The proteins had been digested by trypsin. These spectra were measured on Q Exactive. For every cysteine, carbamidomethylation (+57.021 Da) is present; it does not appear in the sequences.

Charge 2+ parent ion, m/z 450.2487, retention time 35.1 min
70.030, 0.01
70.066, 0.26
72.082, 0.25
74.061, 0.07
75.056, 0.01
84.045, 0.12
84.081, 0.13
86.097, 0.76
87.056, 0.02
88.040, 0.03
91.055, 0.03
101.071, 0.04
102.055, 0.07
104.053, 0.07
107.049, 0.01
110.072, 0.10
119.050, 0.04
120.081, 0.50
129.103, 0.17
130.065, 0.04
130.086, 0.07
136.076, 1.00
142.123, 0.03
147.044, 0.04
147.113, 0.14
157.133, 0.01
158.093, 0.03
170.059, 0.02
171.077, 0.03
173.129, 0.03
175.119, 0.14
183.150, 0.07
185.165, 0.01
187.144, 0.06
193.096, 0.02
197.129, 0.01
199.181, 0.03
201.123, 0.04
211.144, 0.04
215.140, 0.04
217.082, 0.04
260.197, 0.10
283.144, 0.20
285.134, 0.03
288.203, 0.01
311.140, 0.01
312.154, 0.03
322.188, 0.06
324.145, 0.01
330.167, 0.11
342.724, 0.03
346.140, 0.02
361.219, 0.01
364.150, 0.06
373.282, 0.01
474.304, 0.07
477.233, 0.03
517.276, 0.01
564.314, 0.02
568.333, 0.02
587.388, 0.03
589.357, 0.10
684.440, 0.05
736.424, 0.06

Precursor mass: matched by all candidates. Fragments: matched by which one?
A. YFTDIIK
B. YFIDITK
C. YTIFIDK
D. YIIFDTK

Choice A, YFTDIIK.

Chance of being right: 95%
Peak labels:
147.113,y1
260.197,y2
373.282,y3
589.357,y5
736.424,y6
311.140,b2
129.103,y1-H2O
130.086,y1-NH3
283.144,a2
217.082,int(TD)
312.154,int(TDI-H2O)
330.167,int(TDI)
346.140,int(FTD-H2O)
364.150,int(FTD)
477.233,int(FTDI)
74.061,imm(T)
84.081,imm(K-NH3)
86.097,imm(L/I)
88.040,imm(D)
120.081,imm(F)
136.076,imm(Y)